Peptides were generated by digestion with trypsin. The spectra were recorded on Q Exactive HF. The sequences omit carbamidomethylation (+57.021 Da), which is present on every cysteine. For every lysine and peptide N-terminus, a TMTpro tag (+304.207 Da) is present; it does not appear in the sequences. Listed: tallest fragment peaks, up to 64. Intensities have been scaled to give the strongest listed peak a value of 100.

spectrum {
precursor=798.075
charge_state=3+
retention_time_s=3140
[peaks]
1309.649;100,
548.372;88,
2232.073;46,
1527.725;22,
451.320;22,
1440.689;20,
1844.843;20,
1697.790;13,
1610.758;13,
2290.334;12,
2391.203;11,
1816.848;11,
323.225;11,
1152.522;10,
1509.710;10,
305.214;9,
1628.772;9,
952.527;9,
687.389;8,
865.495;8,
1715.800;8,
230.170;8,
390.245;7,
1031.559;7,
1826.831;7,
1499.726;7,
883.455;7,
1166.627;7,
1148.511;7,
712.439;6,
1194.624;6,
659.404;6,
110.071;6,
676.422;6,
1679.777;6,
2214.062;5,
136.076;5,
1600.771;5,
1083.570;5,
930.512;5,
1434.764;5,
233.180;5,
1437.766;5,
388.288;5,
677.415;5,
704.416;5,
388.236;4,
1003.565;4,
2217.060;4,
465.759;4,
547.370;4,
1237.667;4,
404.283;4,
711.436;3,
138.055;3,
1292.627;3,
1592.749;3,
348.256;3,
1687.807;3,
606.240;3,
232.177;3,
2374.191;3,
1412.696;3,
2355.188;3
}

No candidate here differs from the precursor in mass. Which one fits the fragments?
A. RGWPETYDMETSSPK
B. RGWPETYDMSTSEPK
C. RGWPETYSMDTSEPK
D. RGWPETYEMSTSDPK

Candidate B. How many b and y ions match? 12 for A, 17 for B, 14 for C and 8 for D.

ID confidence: 99%
Fragment matches: {"immonium Y": 136.076, "intact tag": 305.214, "y_1+": 451.320, "b_5++": 465.759, "y_2+": 548.372, "int. PETYD": 606.240, "y_3-H2O+": 659.404, "a_3+": 676.422, "y_3+": 677.415, "b_3-NH3+": 687.389, "b_3+": 704.416, "y_5+": 865.495, "b_5+": 930.512, "y_6+": 952.527, "a_6+": 1003.565, "b_6+": 1031.559, "y_7+": 1083.570, "a_7+": 1166.627, "b_7+": 1194.624, "b_8-NH3+": 1292.627, "b_8+": 1309.649, "a_9+": 1412.696, "b_9+": 1440.689, "a_10+": 1499.726, "b_10-H2O+": 1509.710, "b_10+": 1527.725, "a_11+": 1600.771, "b_11-H2O+": 1610.758, "b_11+": 1628.772, "a_12+": 1687.807, "b_12-H2O+": 1697.790, "b_12+": 1715.800, "a_13+": 1816.848, "b_13-H2O+": 1826.831, "b_13+": 1844.843}